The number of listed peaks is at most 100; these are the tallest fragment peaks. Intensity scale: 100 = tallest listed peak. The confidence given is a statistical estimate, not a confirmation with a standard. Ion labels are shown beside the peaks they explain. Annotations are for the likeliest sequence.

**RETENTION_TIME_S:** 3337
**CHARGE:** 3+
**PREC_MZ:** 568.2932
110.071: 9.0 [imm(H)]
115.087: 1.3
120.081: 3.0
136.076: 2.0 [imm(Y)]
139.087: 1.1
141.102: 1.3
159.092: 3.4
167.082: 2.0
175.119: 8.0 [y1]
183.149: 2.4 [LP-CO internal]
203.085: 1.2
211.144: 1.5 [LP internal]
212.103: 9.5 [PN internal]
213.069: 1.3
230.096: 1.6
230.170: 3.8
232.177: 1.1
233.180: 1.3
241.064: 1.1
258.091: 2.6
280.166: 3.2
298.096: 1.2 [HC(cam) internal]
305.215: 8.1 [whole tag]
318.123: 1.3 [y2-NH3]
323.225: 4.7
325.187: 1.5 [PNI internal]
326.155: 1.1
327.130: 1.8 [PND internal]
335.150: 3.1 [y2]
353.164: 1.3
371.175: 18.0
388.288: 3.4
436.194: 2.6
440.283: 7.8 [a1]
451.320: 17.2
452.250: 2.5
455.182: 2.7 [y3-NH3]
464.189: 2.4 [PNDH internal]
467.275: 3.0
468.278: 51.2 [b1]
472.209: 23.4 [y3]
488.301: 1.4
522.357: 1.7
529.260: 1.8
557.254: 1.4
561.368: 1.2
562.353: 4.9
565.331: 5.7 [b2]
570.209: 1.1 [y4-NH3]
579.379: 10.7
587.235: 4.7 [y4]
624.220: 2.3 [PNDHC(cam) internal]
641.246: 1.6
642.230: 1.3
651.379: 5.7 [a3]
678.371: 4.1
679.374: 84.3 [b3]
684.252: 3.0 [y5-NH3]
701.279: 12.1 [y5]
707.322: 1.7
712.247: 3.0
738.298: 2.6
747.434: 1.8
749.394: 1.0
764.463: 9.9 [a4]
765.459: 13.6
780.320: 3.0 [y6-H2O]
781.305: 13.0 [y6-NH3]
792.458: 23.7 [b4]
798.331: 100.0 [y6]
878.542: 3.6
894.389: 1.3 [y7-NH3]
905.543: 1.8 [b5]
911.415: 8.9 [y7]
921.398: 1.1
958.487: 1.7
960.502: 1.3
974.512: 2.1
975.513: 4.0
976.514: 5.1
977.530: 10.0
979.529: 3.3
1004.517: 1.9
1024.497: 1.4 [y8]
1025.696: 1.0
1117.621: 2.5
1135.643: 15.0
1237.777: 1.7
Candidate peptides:
1) (tmtpro)-YPNILPNDHC(cam)R: confident, 99%
Mods: a TMTpro tag on the N-terminus and carbamidomethylation on C10
Error: -0.2 ppm
Bond coverage: 10 of 10
From protein: Receptor-type tyrosine-protein phosphatase epsilon (Ptpre, B2GV87)
Location: 164-174
Observed mass: 1701.858 Da
Residues whose order the peaks leave open: none

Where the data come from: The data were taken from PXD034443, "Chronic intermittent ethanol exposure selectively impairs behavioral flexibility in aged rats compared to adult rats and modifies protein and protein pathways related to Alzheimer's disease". Source species: Rattus norvegicus. Conditions of this sample: material: hippocampus; time: young adult (8 weeks old at start); tmt mix: ethanol gavage and water gavage rats; fraction: 4. The protease used was trypsin. Data acquired on Q Exactive HF.